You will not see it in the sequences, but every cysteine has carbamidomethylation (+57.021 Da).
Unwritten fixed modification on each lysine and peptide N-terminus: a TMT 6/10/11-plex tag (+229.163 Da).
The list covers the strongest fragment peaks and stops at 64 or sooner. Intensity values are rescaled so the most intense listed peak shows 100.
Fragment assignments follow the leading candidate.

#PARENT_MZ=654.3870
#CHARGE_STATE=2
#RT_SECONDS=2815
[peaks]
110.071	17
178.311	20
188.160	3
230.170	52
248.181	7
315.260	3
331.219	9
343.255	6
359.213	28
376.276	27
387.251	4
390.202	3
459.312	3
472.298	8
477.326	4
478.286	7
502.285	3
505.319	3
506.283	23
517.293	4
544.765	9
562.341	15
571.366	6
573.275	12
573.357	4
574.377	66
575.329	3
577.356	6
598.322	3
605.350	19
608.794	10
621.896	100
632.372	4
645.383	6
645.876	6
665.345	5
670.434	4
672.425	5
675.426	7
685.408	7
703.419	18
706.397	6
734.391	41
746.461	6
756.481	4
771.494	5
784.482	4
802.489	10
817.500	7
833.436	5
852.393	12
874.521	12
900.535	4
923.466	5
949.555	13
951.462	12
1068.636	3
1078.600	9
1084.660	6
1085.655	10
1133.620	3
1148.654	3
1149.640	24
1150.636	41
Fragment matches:
ion	m/z
y1	376.276
y2	477.326
y3	574.377
y4	703.419
y5	802.489
y6	949.555
b1	359.213
b2	506.283
b3	605.350
b4	734.391
y2-H2O	459.312
y4-H2O	685.408
y5-H2O	784.482
a1	331.219
a2	478.286
a3	577.356
a4	706.397
p-H2O++	645.383
p-NH3++	645.876
tag ion	230.170
Candidate peptides:
* EFVEPTK: firm
Modifications: only the fixed ones
Error: +4.3 ppm
Explained intensity: 44%
Precursor neutral mass: 1306.759 Da

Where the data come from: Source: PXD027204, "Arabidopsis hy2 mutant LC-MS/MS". This sample is of Arabidopsis thaliana origin. Recorded for this sample: strain: Col-4; material: seedlings; genotype: wild type; medium: half-strength Murashige and Skoog, 1% sucrose, agar; fraction: 5. The enzyme used for digestion was trypsin. Precursors were fragmented using HCD; instrument: Orbitrap Fusion Lumos.